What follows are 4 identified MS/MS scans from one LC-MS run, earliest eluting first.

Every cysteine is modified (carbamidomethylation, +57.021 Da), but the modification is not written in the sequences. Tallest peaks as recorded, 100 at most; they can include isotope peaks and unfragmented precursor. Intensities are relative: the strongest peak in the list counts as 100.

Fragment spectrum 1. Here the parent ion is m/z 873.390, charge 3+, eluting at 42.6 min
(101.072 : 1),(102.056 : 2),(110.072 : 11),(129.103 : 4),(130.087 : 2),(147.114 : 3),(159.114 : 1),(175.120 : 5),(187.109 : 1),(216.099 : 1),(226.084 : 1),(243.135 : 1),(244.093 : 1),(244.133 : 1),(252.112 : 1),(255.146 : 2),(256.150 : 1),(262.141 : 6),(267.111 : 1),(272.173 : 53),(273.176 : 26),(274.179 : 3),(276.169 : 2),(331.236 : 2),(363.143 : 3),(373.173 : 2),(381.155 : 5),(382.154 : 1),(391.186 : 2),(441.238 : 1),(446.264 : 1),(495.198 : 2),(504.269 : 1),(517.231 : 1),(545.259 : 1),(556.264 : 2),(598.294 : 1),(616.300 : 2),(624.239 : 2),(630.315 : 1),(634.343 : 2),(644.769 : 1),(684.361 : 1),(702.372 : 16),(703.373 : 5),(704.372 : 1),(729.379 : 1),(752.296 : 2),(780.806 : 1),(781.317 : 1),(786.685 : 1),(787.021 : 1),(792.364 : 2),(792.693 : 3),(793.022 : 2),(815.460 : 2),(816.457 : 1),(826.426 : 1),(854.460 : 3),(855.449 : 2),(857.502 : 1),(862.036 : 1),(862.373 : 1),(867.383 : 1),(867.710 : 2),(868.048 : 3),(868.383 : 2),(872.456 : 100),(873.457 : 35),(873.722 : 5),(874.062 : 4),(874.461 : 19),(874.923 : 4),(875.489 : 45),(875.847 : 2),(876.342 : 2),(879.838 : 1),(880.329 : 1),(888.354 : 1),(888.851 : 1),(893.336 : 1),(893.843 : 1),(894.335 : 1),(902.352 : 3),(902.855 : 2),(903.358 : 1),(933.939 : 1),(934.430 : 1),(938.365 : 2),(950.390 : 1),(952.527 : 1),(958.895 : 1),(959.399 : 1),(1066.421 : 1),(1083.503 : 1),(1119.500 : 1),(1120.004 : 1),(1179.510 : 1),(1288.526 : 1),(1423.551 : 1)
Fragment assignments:
147.114 → y1
262.141 → y2
391.186 → y3
504.269 → y4
702.372 → y6
815.460 → y7
952.527 → y8
933.939 → y16++
1119.500 → y19++
792.364 → y20+++
244.093 → b2
381.155 → b3
495.198 → b4
624.239 → b5
752.296 → b6
938.365 → b8
1066.421 → b9
1423.551 → b12
902.352 → b15++
958.895 → b16++
129.103 → y1-H2O
130.087 → y1-NH3
244.133 → y2-H2O
373.173 → y3-H2O
684.361 → y6-H2O
1179.510 → y20-NH3++
226.084 → b2-H2O
363.143 → b3-H2O
893.336 → b15-H2O++
893.843 → b15-NH3++
950.390 → b16-NH3++
216.099 → a2
867.383 → parent-H2O+++
867.710 → parent-NH3+++
441.238 → PTLE internal
556.264 → PTLED internal
101.072 → imm Q
102.056 → imm E
110.072 → imm H
382.154 → b3 isotope
703.373 → y6 isotope
704.372 → y6 2nd isotope
792.693 → y20+++ isotope
793.022 → y20+++ 2nd isotope
816.457 → y7 isotope
868.048 → parent-NH3+++ isotope
868.383 → parent-NH3+++ 2nd isotope
902.855 → b15++ isotope
903.358 → b15++ 2nd isotope
959.399 → b16++ isotope
1120.004 → y19++ isotope
Leading candidate: NEHNEQGEQNENNEHIPTLEDK - near certain
Intensity explained: 25% | Order not shown by the fragments: N1-E2, G7-E8, N10-N12, N13-E14, P17-T18

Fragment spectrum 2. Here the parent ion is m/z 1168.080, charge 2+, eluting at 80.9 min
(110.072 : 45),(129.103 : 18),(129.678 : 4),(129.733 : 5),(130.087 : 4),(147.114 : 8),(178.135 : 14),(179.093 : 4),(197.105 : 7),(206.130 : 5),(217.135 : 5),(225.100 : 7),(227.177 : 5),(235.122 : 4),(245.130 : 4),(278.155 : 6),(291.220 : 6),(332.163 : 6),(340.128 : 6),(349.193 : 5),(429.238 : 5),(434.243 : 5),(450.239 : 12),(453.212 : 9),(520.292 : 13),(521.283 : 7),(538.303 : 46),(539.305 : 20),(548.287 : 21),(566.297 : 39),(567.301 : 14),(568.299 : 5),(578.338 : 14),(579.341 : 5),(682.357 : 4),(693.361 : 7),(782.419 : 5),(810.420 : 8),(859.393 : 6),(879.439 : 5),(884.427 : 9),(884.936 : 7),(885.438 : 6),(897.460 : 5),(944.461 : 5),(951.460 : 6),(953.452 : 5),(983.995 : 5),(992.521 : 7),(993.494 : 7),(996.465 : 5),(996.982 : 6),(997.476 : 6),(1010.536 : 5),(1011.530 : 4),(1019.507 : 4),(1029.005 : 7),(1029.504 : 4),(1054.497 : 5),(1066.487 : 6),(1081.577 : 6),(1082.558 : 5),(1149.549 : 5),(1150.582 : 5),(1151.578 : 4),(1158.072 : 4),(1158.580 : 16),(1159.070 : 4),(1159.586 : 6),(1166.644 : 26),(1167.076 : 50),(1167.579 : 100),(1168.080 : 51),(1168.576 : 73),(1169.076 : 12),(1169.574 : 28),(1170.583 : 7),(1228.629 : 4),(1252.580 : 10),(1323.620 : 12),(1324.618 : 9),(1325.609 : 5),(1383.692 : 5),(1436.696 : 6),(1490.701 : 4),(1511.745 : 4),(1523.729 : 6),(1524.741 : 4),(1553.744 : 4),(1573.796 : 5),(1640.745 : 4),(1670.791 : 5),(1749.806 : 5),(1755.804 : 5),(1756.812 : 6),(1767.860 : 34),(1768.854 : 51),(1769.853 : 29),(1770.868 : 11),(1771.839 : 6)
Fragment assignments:
147.114 → y1
278.155 → y2
349.193 → y3
450.239 → y4
578.338 → y5
693.361 → y6
951.460 → y8
1066.487 → y9
1252.580 → y11
1323.620 → y12
1436.696 → y13
1523.729 → y14
1670.791 → y15
1767.860 → y16
884.427 → y16++
996.465 → y18++
227.177 → b2
429.238 → b4
566.297 → b5
810.420 → b7
897.460 → b8
1010.536 → b9
1081.577 → b10
1511.745 → b14
1755.804 → b16
129.103 → y1-H2O
130.087 → y1-NH3
332.163 → y3-NH3
944.461 → y17-NH3++
548.287 → b5-H2O
879.439 → b8-H2O
992.521 → b9-H2O
1150.582 → b11-H2O
983.995 → b18-H2O++
1019.507 → b19-H2O++
538.303 → a5
782.419 → a7
1158.072 → parent-H2O++
1158.580 → parent-NH3++
1167.076 → parent++
197.105 → SH-CO internal
217.135 → PF-CO internal
225.100 → SH internal
235.122 → HP internal
245.130 → PF internal
340.128 → DSH internal
453.212 → LDSH internal
110.072 → imm H
539.305 → a5 isotope
567.301 → b5 isotope
568.299 → b5 2nd isotope
579.341 → y5 isotope
884.936 → y16++ isotope
885.438 → y16++ 2nd isotope
1151.578 → b11-H2O isotope
1167.579 → parent++ isotope
1168.080 → parent++ 2nd isotope
1168.576 → parent++ 3rd isotope
1324.618 → y12 isotope
1524.741 → y14 isotope
1756.812 → b16 isotope
1768.854 → y16 isotope
1769.853 → y16 2nd isotope
1770.868 → y16 3rd isotope
Leading candidate: ILDSHPFSIASVDEEDKTAMK via the M+2 peak - near certain
Intensity explained: 79% | Order not shown by the fragments: S11-V12

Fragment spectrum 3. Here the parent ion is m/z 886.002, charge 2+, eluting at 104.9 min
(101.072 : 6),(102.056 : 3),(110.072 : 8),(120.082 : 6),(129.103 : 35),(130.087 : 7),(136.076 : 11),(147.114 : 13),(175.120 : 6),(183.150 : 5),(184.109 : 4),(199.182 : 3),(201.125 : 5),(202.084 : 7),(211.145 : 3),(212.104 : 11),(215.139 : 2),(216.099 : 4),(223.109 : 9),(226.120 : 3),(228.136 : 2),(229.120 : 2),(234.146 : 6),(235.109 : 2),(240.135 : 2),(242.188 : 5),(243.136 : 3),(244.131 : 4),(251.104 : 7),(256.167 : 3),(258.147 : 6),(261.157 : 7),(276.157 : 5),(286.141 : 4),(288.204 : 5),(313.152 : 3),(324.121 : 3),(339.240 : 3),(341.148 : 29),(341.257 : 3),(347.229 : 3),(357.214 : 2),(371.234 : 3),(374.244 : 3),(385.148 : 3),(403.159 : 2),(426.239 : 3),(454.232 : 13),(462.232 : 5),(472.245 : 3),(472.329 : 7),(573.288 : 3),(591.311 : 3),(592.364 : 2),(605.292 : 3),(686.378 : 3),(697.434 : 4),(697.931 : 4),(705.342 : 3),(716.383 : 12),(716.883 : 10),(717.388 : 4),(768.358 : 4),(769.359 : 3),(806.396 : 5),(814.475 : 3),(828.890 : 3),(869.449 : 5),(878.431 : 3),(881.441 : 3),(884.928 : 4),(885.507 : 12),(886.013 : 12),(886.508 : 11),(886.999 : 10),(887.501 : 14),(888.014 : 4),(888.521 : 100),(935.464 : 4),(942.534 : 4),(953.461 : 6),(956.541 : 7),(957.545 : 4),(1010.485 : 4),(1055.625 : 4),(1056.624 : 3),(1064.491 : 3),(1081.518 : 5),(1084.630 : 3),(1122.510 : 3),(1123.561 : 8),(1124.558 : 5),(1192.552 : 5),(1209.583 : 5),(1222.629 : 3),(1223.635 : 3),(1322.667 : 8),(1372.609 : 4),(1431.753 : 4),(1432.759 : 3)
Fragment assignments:
147.114 → y1
276.157 → y2
956.541 → y8
1084.630 → y9
229.120 → b2
357.214 → b3
472.245 → b4
573.288 → b5
686.378 → b6
814.475 → b7
129.103 → y1-H2O
130.087 → y1-NH3
258.147 → y2-H2O
371.234 → y3-H2O
454.232 → b4-H2O
201.125 → a2
885.507 → parent++
102.056 → imm E
886.013 → parent++ isotope
886.508 → parent++ 2nd isotope
957.545 → y8 isotope
Leading candidate: DLKDTLKPDLELIEK via the M+1 peak - very likely
Intensity explained: 24% | Order not shown by the fragments: D1-L2, P8-I13

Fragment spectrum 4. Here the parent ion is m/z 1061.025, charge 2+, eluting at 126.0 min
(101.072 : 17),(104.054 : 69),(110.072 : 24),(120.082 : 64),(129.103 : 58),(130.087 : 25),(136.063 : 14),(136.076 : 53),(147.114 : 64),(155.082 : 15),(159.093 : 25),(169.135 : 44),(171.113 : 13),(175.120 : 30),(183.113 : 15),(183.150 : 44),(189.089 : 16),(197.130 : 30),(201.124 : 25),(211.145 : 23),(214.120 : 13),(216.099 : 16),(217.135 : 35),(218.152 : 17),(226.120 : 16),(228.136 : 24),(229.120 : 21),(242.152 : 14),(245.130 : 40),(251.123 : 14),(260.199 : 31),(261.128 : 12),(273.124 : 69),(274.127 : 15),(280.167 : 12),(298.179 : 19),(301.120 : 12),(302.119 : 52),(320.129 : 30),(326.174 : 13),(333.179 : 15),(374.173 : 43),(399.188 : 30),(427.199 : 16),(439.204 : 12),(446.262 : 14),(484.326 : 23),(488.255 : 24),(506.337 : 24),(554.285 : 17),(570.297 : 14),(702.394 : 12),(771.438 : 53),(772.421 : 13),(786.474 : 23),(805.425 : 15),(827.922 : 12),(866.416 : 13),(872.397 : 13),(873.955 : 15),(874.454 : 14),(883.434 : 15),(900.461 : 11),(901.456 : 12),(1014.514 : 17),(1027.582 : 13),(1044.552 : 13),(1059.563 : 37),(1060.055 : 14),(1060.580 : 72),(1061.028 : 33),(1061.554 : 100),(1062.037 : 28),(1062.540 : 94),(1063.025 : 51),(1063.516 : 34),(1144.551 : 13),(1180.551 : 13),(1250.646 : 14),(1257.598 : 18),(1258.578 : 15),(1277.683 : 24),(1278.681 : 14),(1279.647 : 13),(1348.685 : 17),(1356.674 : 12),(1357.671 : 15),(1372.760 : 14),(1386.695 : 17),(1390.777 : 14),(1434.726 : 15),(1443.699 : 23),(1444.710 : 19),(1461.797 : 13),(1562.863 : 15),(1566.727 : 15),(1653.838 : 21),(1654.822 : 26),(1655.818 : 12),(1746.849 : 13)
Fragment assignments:
147.114 → y1
218.152 → y2
333.179 → y3
446.262 → y4
771.438 → y7
900.461 → y8
1014.514 → y9
1257.598 → y11
1356.674 → y12
1443.699 → y13
1653.838 → y15
189.089 → b2
320.129 → b3
129.103 → y1-H2O
130.087 → y1-NH3
201.124 → y2-NH3
883.434 → y8-NH3
302.119 → b3-H2O
280.167 → PIS-H2O internal
298.179 → PIS internal
326.174 → PLD internal
554.285 → PLDID internal
104.054 → imm M
120.082 → imm F
1357.671 → y12 isotope
1444.710 → y13 isotope
Leading candidate: TSMFPISVNENEPLDIDAK via the M+1 peak - near certain
Intensity explained: 29% | Order not shown by the fragments: T1-S2, P5-I6, N9-E10, P13-D15

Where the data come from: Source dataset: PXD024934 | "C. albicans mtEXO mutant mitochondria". The specimen is from Candida albicans. The study examines how loss of the main mitochondrial RNA-degrading complex (mtEXO) changes the mitochondrial proteome of Candida albicans. Proteins from mitochondria isolated from mutant and control strains were compared by LC-MS/MS. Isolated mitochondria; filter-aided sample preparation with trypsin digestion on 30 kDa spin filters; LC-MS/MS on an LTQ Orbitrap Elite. Experimental condition: material: isolated mitochondria; extract: FASP trypsin digest. The digest was prepared with trypsin. Acquisition: HCD on LTQ Orbitrap Elite.